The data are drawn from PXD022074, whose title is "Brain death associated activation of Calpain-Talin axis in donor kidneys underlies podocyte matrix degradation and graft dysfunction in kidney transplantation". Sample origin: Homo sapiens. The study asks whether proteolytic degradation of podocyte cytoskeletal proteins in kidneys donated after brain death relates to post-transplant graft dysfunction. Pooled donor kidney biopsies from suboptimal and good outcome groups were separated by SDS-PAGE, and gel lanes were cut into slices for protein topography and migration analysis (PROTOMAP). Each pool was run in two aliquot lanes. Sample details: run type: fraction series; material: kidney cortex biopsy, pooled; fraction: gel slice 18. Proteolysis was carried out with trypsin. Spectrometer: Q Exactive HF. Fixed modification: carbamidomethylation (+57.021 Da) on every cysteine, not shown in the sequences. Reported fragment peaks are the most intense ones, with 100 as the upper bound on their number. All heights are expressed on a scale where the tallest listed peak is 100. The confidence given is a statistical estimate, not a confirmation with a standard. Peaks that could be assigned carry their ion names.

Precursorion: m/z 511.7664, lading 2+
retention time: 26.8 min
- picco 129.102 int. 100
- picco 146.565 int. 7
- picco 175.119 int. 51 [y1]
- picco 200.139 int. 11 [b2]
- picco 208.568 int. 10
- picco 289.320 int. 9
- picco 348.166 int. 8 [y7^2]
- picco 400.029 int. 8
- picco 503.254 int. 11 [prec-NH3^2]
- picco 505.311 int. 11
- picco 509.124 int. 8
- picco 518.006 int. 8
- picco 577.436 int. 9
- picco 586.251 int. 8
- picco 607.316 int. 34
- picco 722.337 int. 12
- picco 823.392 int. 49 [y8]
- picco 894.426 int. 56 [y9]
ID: KAQGSTSSTR, 0.90
PTMs: none
Chemical formula: C39H71N15O17
Theoretical neutral mass: 1021.5152 Da
Mass error: +2.9 ppm
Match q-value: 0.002
From protein: Tyrosine-protein phosphatase non-receptor type substrate 1 (SIRPA, P78324)
Location: 400-409
Organism: Homo sapiens
Observed mass: 1021.518 Da